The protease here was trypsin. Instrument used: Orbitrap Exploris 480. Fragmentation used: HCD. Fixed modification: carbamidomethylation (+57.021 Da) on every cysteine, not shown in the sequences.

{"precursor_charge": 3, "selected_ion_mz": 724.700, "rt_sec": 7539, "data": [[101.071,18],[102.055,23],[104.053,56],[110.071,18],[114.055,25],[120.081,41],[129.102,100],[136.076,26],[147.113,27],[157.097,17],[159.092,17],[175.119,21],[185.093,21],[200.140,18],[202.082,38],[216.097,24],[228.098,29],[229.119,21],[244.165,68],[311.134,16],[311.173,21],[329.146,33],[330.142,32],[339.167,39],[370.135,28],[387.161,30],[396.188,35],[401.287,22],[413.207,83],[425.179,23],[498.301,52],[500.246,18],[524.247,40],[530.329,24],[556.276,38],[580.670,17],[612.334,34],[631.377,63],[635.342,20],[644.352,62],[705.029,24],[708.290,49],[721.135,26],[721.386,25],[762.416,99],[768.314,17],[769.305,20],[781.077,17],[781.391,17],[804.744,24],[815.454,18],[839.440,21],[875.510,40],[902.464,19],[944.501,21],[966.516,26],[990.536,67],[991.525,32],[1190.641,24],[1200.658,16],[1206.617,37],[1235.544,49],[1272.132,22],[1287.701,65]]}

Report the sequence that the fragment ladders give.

Precursor m/z 724.700, charge 3+, neutral mass 2171.078 Da.

y series, reading in from the C-terminus, initial value water plus a proton (19.018):
y1 175.119: +156.101 = R
y3 401.287: +226.168 = perhaps L/I + L/I
y4 530.329: +129.042 = E
y5 631.377: +101.048 = T
y6 762.416: +131.039 = M
y7 875.510: +113.094 = L/I
y8 990.536: +115.026 = D
y10 1190.641: +200.105 = possibly L/I + S, or T + V
y11 1287.701: +97.060 = P
Spacing between the final y ion and MH+: 884.38 = an unresolved gap

Here is the b series, read from the N-terminus and starting from a proton (1.007):
b1 114.055: +113.048 = A with the terminal +42.01
b2 228.098: +114.043 = N
b3 329.146: +101.048 = T
b5 556.276: +227.130 = possibly A + R, or L/I + N, or Q + V

The complement of y 1287.701 lies 329.12 from b 556.276: an unresolved gap

Result: [Acetyl]-ANT<gap 227.130><gap 329.12>P<gap 200.105>DLMTE<gap 226.168>R, incomplete where a mass is shown. Leu and Ile weigh the same, so both are written L.

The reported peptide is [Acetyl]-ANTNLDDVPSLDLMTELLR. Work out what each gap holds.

Gap 227.130 -> NL (227.127)
Gap 329.12 -> DDV (329.122)
Gap 200.105 -> SL (200.116)
Gap 226.168 -> LL (226.168)
Whole peptide: calculated 2171.078 Da, measured 2171.078.

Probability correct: 99%
Peaks accounted for: {"102.055": "immonium E", "104.053": "immonium M", "114.055": "b1", "175.119": "y1", "228.098": "b2", "311.134": "b3-H2O", "329.146": "b3", "330.142": "internal NTN", "401.287": "y3", "413.207": "internal PSLD", "425.179": "b4-H2O", "530.329": "y4", "556.276": "b5", "631.377": "y5", "635.342": "y11-H2O 2+", "644.352": "y11 2+", "762.416": "y6", "768.314": "b7-H2O", "769.305": "b7-NH3", "875.510": "y7", "990.536": "y8", "1190.641": "y10", "1287.701": "y11"}